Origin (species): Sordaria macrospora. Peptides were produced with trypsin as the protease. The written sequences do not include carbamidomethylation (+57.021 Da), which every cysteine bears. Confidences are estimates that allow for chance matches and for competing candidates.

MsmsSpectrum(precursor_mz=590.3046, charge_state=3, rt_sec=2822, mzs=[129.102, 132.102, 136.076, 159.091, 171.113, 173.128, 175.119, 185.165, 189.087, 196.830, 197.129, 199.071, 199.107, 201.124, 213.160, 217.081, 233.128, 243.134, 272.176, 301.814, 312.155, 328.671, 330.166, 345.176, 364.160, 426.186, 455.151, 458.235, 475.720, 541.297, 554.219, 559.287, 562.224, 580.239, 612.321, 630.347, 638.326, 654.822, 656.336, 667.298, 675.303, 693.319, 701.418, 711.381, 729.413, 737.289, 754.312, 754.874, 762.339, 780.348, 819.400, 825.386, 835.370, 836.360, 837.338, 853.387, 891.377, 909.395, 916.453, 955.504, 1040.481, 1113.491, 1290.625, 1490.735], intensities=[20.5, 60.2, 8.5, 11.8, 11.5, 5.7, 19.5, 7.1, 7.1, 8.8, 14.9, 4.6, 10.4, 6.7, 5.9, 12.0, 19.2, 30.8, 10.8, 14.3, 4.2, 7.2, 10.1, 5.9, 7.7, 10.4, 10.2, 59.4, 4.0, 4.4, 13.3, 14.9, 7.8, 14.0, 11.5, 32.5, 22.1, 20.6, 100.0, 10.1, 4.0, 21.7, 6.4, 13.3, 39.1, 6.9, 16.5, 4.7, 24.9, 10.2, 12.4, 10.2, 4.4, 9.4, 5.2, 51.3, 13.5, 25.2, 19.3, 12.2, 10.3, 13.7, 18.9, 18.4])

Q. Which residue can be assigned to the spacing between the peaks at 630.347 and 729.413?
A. Observed 99.066, residue mass 99.068, matched to valine (V).

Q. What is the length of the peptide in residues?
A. Residues: 16.

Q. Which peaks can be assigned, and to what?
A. y1 = 132.102, y9 = 1040.481, y12²⁺ = 656.336, b3 = 345.176, b6 = 630.347, b7 = 729.413, b9 = 955.504, b12²⁺ = 654.822, b13²⁺ = 711.381, b14²⁺ = 754.874, b15²⁺ = 819.400, y2-H2O = 243.134, y3-H2O = 330.166, b5-H2O = 541.297, b12-H2O = 1290.625, b14-H2O = 1490.735, a7 = 701.418, PEH internal = 364.160, PEHSE internal = 580.239, PEHSEL internal = 693.319

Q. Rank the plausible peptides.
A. KTDLTAVPEHSELSEL
Reliability: very high, 99%

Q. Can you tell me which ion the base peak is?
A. m/z 656.336, ion y12²⁺, the last 12 residues (TAVPEHSELSEL), charge 2+.

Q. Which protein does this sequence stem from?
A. glucokinase (SMACR_01265, A0A8S8ZXR2), residues 716 to 731.